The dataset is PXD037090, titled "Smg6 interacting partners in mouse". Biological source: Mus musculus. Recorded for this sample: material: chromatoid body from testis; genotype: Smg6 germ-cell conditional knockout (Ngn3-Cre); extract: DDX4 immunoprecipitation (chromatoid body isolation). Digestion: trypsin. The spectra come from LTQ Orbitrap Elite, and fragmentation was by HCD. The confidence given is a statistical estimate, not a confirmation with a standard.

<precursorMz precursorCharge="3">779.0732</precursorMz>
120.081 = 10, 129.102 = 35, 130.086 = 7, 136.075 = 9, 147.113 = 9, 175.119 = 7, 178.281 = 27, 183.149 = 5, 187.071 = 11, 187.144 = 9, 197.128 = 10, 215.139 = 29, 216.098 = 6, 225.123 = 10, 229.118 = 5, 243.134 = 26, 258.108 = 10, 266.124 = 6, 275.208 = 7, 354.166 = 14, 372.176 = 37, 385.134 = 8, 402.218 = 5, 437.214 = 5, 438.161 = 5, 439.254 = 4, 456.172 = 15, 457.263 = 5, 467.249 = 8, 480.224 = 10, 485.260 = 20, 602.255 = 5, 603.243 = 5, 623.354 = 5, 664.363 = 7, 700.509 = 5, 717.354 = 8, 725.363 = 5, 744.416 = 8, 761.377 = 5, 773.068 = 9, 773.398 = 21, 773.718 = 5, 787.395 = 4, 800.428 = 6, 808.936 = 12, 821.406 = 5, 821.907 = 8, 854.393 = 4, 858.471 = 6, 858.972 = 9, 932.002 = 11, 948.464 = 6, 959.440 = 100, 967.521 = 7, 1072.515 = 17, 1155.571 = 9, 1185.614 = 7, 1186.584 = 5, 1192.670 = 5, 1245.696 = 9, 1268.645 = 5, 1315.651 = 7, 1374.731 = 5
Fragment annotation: imm. F at 120.081, y1-H2O+ at 129.102, y1-NH3+ at 130.086, y1+ at 147.113, b2+ at 216.098, int. GEA at 258.108, y2+ at 275.208, b4-NH3+ at 385.134, b5-NH3+ at 456.172, b6-H2O+ at 602.255, b6-NH3+ at 603.243, y11++ at 623.354, y6+ at 700.509, y13++ at 744.416, prec-H2O+++ at 773.068, prec-NH3+++ at 773.398, y14-NH3++ at 800.428, y14++ at 808.936, y15++ at 858.471, y15++ iso1 at 858.972, y16++ at 932.002, y17++ at 967.521, y11+ at 1245.696, y12+ at 1374.731
ID: QSGEAFVELESEDDVKLALKK (confident)
Molecular formula: C102H167N25O37; Theoretical neutral mass: 2334.1955 Da; Precursor error: +1.0 ppm; Intensity explained: 33%; Backbone bonds with an ion: 11 of 20; Observed mass: 2334.198 Da; Residues the ladder does not order: Q1-S2, G3-E4, S11-V15, K16-L19
Likely interfering peptide: EIEIIPLQRDDES (2+, m/z 778.89): b2+ at 243.134, b3+ at 372.176, b4+ at 485.260, y8+ at 959.440, y9+ at 1072.515, y10+ at 1185.614